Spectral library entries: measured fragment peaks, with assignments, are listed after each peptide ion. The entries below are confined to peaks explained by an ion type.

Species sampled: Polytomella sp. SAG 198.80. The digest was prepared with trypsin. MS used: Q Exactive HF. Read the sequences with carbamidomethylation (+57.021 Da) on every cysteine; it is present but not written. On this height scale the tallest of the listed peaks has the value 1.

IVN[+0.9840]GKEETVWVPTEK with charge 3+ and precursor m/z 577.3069
pic 129.102 / 0.082 y1-18
pic 147.113 / 0.035 y1
pic 159.092 / 0.039 immonium W
pic 185.165 / 0.143 a2
pic 213.159 / 0.048 b2
pic 258.142 / 0.040 y2-18
pic 276.156 / 0.047 y2
pic 310.140 / 0.040 PTE-18 internal
pic 328.150 / 0.052 PTE internal
pic 377.204 / 0.069 y3
pic 387.188 / 0.079 KEE internal
pic 430.195 / 0.053 N[+0.9840]GKE internal
pic 456.246 / 0.187 y4-18
pic 474.256 / 1.000 y4
pic 573.324 / 0.189 y5
pic 579.299 / 0.032 b10^2+
pic 753.372 / 0.056 b7-18
pic 759.384 / 0.462 y13^2+
pic 783.407 / 0.135 b14-18^2+
pic 872.442 / 0.083 b8
pic 959.511 / 0.182 y8
Chance of being right: 90%

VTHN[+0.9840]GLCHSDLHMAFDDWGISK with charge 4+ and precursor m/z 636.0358
pic 110.071 / 0.108 immonium H
pic 129.102 / 0.041 y1-18
pic 159.091 / 0.226 immonium W
pic 234.144 / 0.092 y2
pic 404.250 / 0.099 y4
pic 453.207 / 0.053 b4
pic 474.162 / 0.036 DDWG internal
pic 510.225 / 0.033 b5
pic 552.724 / 0.054 b10-18^2+
pic 561.733 / 0.250 b10^2+
pic 590.332 / 0.448 y5
pic 618.275 / 0.150 b11^2+
pic 686.803 / 0.212 b12^2+
pic 705.358 / 1.000 y6
pic 783.341 / 0.091 b7
pic 820.373 / 0.231 y7
pic 967.448 / 0.430 y8
pic 1038.480 / 0.662 y9
pic 1169.526 / 0.240 y10
Chance of being right: 95%